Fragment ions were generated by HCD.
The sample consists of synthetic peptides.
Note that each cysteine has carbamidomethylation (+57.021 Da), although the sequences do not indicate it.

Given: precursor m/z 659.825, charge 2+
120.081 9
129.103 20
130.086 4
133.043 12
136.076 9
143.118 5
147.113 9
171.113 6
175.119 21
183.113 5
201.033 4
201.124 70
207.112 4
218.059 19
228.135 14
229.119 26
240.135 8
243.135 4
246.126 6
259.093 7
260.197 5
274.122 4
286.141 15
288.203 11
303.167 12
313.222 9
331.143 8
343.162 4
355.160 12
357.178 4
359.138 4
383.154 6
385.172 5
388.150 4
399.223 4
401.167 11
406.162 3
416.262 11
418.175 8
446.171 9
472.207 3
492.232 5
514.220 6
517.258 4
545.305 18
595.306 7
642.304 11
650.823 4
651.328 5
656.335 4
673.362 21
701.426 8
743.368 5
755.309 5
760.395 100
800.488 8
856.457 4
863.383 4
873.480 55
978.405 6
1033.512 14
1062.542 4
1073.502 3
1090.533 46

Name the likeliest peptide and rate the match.
DLGCLSQEQLR (prob. 99%)

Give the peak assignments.
760.395 = y(6)+, 201.124 = a(2)+, 873.480 = y(7)+, 1090.533 = y(9)+, 229.119 = b(2)+, 673.362 = y(5)+, 175.119 = y(1)+, 218.059 = internal GC, 545.305 = y(4)+, 286.141 = b(3)+, 1033.512 = y(8)+, 133.043 = imm. C(cam), 288.203 = y(2)+, 416.262 = y(3)+, 446.171 = b(4)+, 331.143 = internal LGC, 418.175 = a(4)+, 171.113 = internal LG, 246.126 = internal CL-CO, 743.368 = y(6)-NH3+, 651.328 = precursor-H2O++ M+1, 143.118 = internal LG-CO, 274.122 = internal CL, 656.335 = y(5)-NH3+, 517.258 = y(8)++, 650.823 = precursor-H2O++, 856.457 = y(7)-NH3+, 1073.502 = y(9)-NH3+

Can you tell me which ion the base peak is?
It is y(6)+ at m/z 760.395: the last 6 residues (SQEQLR), charge 1+.